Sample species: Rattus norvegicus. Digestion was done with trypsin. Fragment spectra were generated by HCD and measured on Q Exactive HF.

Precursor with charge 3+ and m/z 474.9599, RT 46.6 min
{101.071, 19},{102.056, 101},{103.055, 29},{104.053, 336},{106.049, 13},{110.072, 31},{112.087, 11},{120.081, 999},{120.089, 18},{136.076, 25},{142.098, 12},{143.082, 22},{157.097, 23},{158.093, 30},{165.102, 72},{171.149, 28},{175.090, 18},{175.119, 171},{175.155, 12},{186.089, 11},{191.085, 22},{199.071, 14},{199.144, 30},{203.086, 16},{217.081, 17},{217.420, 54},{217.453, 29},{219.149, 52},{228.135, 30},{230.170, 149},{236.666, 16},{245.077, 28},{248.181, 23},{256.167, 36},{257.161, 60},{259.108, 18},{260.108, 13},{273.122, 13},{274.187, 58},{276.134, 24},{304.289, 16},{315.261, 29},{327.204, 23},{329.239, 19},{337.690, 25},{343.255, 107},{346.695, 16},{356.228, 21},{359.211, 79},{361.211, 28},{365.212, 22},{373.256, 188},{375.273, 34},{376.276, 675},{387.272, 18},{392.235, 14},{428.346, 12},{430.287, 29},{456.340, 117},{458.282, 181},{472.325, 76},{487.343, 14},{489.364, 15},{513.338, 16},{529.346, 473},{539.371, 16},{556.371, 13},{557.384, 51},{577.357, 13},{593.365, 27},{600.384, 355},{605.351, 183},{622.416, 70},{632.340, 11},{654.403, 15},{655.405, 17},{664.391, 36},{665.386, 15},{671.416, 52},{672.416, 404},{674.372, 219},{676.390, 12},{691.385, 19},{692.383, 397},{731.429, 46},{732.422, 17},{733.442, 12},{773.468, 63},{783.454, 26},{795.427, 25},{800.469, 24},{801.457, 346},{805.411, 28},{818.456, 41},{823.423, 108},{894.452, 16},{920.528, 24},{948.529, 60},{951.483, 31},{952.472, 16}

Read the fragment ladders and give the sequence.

The precursor is at m/z 474.9599, its charge is 3+, and its neutral mass is 1421.858 Da.

Starting from a proton (1.007), the b series reads from the N-terminus:
b1 343.255: +342.248 = L/I with the terminal +229.16
b2 456.340: +113.085 = L/I
b3 557.384: +101.044 = T
b4 672.416: +115.032 = D
b5 801.457: +129.041 = E
b6 948.529: +147.072 = F
Taking water and the last b ion from MH+ leaves 456.33 = a gap that fits K(+229.16) + V (order open)

These steps get as far as [TMT6plex]-LLTDEF{456.33}, leaving the gaps open. Mass does not tell L from I, so L stands for either.

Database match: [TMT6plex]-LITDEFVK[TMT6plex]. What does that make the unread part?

The gap of 456.33 is VK[TMT6plex], calculated 456.326.
Its calculated mass is 1421.854 Da, and the precursor gives 1421.858.

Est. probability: 0.98
Peak annotations:
F immonium	120.081
y1	376.276
b4	672.416
b5	801.457
intact tag	230.170
b2	456.340
b1	343.255
E immonium	102.056
y3	622.416
a5	773.468
b6	948.529
b3	557.384
a1	315.261
b5-H2O	783.454
a6	920.528
b3-H2O	539.371
b4-H2O	654.403
y4-H2O	733.442
a2	428.346
Probable co-eluting peptide: [TMT6plex]-EVFSMAGVVVR/3 at m/z 474.94, with y1 175.119, y2 274.187, y3 373.256, b2 458.282, y4 472.325, y5 529.346, y6 600.384, b3 605.351, b4 692.383, y7 731.429, y8 818.456, b5 823.423, b7 951.483